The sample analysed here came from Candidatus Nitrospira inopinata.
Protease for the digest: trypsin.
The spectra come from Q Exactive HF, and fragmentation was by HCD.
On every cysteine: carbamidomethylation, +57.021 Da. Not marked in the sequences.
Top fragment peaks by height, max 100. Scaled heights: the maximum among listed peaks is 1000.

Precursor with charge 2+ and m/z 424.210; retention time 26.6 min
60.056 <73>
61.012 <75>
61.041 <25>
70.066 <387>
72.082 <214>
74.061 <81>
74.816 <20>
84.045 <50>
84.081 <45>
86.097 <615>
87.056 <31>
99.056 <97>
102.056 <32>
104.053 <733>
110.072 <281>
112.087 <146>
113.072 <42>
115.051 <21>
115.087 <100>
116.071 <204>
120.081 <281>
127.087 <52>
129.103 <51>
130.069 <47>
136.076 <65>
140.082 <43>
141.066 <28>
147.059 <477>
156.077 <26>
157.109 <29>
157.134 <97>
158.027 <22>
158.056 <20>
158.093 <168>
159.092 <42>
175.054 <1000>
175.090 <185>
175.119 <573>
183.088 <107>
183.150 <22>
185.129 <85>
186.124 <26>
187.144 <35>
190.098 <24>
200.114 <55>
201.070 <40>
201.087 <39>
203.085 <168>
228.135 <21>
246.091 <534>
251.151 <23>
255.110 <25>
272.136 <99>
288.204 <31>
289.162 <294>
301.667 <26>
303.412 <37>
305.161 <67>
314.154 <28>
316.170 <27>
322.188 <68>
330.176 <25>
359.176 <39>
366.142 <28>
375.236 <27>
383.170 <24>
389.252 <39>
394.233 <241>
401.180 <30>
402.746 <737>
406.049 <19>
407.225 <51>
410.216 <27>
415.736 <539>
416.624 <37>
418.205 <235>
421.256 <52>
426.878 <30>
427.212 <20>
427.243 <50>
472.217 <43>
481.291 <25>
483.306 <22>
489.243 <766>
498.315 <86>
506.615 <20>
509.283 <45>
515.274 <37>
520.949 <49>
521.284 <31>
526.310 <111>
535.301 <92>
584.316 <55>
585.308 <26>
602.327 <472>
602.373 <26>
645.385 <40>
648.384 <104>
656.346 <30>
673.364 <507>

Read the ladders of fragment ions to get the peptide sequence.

The neutral mass calculated from the precursor m/z 424.210 and charge 2+ is 846.405 Da.

Start at 19.018 (water plus a proton) and follow the y series from the C-terminus:
y1 175.119: +156.101 = R
y2 289.162: +114.043 = N
y3 418.205: +129.043 = E
y4 489.243: +71.038 = A
y5 602.327: +113.084 = L/I
y6 673.364: +71.037 = A
Going from the last y ion to the whole peptide (MH+): 174.05 = a mass that would fit S + S

b ladder from the N-terminus, baseline proton = 1.007:
b(n) 175.054: +174.047 = a mass that would fit S + S
b(n) 246.091: +71.037 = A
b(n) 359.176: +113.085 = L/I

Partial sequence: (174.047 Da)ALAENR. Any L could be I.

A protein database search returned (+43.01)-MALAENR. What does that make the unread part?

174.047 = (+43.01)-M (calculated 174.046)
The peptide's calculated mass is 846.402 Da.

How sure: very likely
Fragment assignments: 84.045 imm E-18 | 86.097 imm L/I | 87.056 imm N | 102.056 imm E | 104.053 imm M | 112.087 imm R-17 | 147.059 a1 | 157.109 y1-18 | 157.134 AL-28 internal | 158.093 y1-17 | 175.054 b1 | 175.119 y1 | 185.129 AL internal | 201.087 AE internal | 246.091 b2 | 272.136 y2-17 | 289.162 y2 | 301.667 y5(2+) | 359.176 b3 | 401.180 y3-17 | 418.205 y3 | 472.217 y4-17 | 489.243 y4 | 584.316 y5-18 | 602.327 y5 | 673.364 y6